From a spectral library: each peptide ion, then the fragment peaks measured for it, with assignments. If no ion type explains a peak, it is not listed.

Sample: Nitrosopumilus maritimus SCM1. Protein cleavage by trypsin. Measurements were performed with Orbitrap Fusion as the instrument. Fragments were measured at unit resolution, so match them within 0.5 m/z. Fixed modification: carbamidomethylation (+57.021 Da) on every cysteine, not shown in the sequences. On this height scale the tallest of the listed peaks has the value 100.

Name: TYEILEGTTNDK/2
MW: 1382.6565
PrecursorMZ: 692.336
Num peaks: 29
129.18 19 y1-18
136.12 52 imm. Y
147.17 13 y1
237.17 100 a2
244.16 9 y2-18
265.15 55 b2
376.24 15 y3 or b3-18
394.23 42 b3
395.23 14 b3+i
477.32 13 y4
479.26 11 a4
489.30 14 b4-18
507.29 11 b4
578.35 10 y5
602.50 8 b5-18
635.34 42 y6
636.32 15 y6+i
683.40 9 precursor-18(2+)
746.42 14 y7-18
764.45 43 y7
765.41 9 y7+i
877.54 67 y8
878.52 28 y8+i
990.61 35 y9
991.57 19 y9+i
1008.65 8 b9
1101.59 9 y10-18
1119.64 41 y10
1120.59 22 y10+i
Confidence in the match: firm

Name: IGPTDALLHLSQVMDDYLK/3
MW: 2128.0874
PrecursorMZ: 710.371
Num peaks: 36
147.10 16 y1
171.08 29 b2
260.13 15 y2
423.32 23 y3
424.28 8 y3+i
442.23 8 y7(2+)
538.30 28 y4
539.32 10 y4+i
651.40 7 b7-17
653.35 15 y5
654.02 93 y17(3+)
674.84 21 y11(2+)
731.44 16 y12(2+)
784.39 39 y6
785.38 18 y6+i
823.45 33 y14(2+)
880.99 48 y15(2+)
883.46 29 y7
884.47 13 y7+i
918.61 13 b9
919.54 7 b9+i
922.48 8 y16-18(2+)
926.46 9 b17-18(2+)
931.48 50 y16(2+)
980.03 21 y17(2+)
1008.54 100 y18(2+)
1011.50 12 y8
1012.52 7 y8+i
1098.55 63 y9
1099.52 42 y9+i
1211.63 34 y10
1212.69 28 y10+i
1348.69 35 y11
1349.65 26 y11+i
1461.76 16 y12
1462.79 11 y12+i
Confidence in the match: firm